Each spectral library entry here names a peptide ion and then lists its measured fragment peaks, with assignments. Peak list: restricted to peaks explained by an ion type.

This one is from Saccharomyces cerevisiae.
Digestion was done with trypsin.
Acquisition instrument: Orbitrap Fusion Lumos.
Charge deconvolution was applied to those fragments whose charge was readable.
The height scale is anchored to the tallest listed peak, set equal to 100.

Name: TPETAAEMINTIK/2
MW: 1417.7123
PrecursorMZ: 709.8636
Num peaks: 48
181.097 6 b2-H2O
187.144 11 TI-CO internal
199.108 53 b2
201.087 6 AE internal
213.087 7 ET-H2O internal
215.139 5 TI internal
216.098 6 NT internal
227.103 34 PE internal
228.135 6 IN internal
231.098 4 ET internal
244.130 5 TAA internal
260.197 9 y2
310.141 29 b3-H2O
311.172 4 INT-H2O internal
328.151 44 b3
329.183 6 INT internal
361.246 14 y3
373.173 6 ETAA internal
399.188 8 PETA internal
403.166 5 AAEM internal
411.188 12 b4-H2O
429.199 14 b4
458.262 6 y4-NH3
470.225 6 PETAA internal
475.288 30 y4
482.226 12 b5-H2O
500.236 8 b5
571.267 10 b6
588.374 18 y5
599.271 6 PETAAE internal
700.318 8 b7
719.414 32 y6
813.346 5 b8-H2O
830.443 6 y7-H2O
831.356 9 b8
848.456 45 y7
901.481 6 y8-H2O
919.493 77 y8
944.439 7 b9
990.530 75 y9
1040.476 6 b10-H2O
1058.485 5 b10
1073.565 10 y10-H2O
1091.578 100 y10
1202.607 18 y11-H2O
1220.621 63 y11
1299.664 22 y12-H2O
1317.675 31 y12
Estimated confidence: 99%

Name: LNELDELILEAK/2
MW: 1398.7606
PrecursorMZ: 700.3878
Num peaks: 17
200.140 16 a2
201.123 13 y2-NH3
211.108 19 b2-NH3
218.150 24 y2
228.134 51 b2
340.150 17 b3-NH3
347.192 12 y3
357.177 51 b3
358.162 23 ELD internal
457.244 16 y8-NH3^2
460.278 34 y4
573.364 15 y5
815.487 21 y7
930.517 100 y8
1043.599 48 y9
1172.638 62 y10
1286.686 23 y11
Estimated confidence: 99%